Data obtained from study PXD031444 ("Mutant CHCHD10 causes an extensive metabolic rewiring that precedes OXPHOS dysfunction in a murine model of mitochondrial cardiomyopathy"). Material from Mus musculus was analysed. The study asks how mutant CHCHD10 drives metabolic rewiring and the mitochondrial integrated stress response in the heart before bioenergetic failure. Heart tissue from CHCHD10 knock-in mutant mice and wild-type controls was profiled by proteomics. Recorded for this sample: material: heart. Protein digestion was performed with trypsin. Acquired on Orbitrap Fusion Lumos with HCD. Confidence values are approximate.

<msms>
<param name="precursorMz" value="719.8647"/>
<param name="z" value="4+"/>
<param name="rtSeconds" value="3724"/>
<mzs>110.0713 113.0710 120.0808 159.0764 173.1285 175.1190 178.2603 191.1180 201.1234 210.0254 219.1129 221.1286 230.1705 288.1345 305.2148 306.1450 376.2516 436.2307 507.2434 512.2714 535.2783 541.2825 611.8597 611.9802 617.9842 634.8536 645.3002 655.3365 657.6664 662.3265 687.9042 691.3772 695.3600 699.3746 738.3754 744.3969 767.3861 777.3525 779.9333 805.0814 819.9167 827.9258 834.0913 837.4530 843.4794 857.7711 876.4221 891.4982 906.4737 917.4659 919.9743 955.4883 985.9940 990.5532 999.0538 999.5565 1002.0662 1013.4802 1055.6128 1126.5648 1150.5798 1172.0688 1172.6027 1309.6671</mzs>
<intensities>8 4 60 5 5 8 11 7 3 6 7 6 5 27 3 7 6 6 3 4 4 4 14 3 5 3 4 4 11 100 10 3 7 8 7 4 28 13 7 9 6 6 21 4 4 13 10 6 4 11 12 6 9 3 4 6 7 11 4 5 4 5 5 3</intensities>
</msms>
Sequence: GTFASLSELHC[+57.0215]DK[+304.2071]LHVDPENFR (99%)
Modified residues: carbamidomethylation on C11 and a TMTpro tag on K13
Molecular formula: C120[13C]7H195N33[15N]2O39S
Calculated mass: 2875.4248 Da
Intensity explained: 70%
Bond coverage: 18 of 21
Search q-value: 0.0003
Precursor neutral mass: 2875.430 Da
Order not fixed by the main ion series: G1-T2, P18-E19, N20-F21
Peak assignments: 110.0713 H immonium, 120.0808 F immonium, 159.0764 b2, 173.1285 internal SL-CO, 175.1190 y1, 191.1180 internal FA-CO, 201.1234 internal SL, 219.1129 internal FA, 288.1345 b3-H2O, 305.2148 intact tag, 306.1450 b3, 436.2307 y3, 507.2434 y8(2+), 611.9802 y12(3+), 645.3002 y5-NH3, 657.6664 y13(3+), 662.3265 y5, 695.3600 y14(3+), 738.3754 y15(3+), 767.3861 y16(3+), 777.3525 y6, 779.9333 y10(2+), 805.0814 y17(3+), 834.0913 y18(3+), 837.4530 y11(2+), 857.7711 y19(3+), 876.4221 y7, 917.4659 y12(2+), 985.9940 y13(2+), 1013.4802 y8, 1126.5648 y9, 1150.5798 y16(2+)